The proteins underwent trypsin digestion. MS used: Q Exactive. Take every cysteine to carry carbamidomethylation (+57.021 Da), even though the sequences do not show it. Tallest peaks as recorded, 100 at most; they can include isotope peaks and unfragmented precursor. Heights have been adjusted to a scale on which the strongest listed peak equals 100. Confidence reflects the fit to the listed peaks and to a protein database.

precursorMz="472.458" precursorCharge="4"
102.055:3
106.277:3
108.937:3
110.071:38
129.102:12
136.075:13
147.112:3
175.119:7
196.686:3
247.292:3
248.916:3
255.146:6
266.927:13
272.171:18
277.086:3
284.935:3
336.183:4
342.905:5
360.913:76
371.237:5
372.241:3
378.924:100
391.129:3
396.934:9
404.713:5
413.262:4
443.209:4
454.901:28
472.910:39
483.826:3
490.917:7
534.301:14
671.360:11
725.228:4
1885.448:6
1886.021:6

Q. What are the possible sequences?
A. {"M(+15.99)ENENTNTEHHYVPR": "99%"}

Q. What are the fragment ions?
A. Imm-H = 110.071, y2 = 272.171, y4 = 534.301, Imm-Y = 136.075, y5 = 671.360, y1 = 175.119, y2-NH3 = 255.146, y3 = 371.237, y6++ = 404.713, y5++ = 336.183, Imm-E = 102.055, b2 = 277.086, b3 = 391.129, y3 13C = 372.241